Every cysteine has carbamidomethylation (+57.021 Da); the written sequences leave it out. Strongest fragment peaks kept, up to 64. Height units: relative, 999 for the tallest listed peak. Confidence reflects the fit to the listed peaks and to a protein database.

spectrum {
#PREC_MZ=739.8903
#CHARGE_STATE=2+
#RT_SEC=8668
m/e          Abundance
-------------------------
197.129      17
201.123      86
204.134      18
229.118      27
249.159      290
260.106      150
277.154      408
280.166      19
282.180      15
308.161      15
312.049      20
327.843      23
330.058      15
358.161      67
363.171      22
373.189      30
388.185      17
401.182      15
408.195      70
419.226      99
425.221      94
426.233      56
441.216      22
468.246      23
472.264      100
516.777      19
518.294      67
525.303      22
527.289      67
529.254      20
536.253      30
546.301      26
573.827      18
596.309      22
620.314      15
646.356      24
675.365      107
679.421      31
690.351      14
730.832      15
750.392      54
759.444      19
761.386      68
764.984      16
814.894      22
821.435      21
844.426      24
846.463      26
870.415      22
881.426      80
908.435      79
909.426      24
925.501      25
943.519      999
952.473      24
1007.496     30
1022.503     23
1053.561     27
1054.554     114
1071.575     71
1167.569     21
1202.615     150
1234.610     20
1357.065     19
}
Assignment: YLMQPSLQVSQGK [0.99]
Modifications: none | Mass error: +4.2 ppm | Bonds covered: 9 of 12 | Source protein: Glutathione S-transferase LANCL1 (LANCL1, O43813) | Position in protein: 227-239 | Organism: Homo sapiens
Fragment ions: 201.123: int SL, 204.134: y2, 249.159: a2, 260.106: int MQ, 277.154: b2, 373.189: int LMQ, 408.195: b3, 419.226: y4, 426.233: int QPSL, 472.264: y9++, 518.294: y5, 525.303: int PSLQV, 527.289: y10-H2O++, 536.253: b4, 646.356: y6, 759.444: y7, 846.463: y8, 925.501: y9-H2O, 943.519: y9, 1053.561: y10-H2O, 1054.554: y10-NH3, 1071.575: y10, 1202.615: y11

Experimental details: The sample is from Homo sapiens. Recorded for this sample: material: cell lysate tryptic digest; method: 1D RP UHPLC-MS/MS, 480 min gradient. The data were collected using HCD fragmentation.